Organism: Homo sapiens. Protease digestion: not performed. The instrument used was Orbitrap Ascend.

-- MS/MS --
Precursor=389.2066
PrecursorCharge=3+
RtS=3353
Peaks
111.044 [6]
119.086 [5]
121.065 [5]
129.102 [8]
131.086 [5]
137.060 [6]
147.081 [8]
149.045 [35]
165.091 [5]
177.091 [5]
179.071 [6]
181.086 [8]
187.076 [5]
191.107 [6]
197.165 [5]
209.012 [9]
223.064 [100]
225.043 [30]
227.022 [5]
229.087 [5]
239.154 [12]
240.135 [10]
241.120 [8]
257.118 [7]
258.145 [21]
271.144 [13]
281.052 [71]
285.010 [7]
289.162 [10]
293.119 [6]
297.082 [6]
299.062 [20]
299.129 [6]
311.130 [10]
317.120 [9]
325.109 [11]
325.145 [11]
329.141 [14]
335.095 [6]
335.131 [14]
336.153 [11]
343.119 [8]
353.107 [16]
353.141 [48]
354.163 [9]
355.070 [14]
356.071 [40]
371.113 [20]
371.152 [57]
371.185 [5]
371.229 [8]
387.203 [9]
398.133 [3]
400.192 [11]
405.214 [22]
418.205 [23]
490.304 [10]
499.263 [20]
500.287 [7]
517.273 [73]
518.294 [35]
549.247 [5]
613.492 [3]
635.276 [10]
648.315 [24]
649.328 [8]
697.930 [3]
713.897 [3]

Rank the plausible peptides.
1. KEFLMENRV	0.99

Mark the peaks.
517.273 y4 | 648.315 y5 | 258.145 b2 | 405.214 b3 | 518.294 b4 | 499.263 y4-H2O | 240.135 b2-H2O | 241.120 b2-NH3 | 121.065 b2-NH3++ | 387.203 b3-H2O | 500.287 b4-H2O | 490.304 a4 | 400.192 int ENR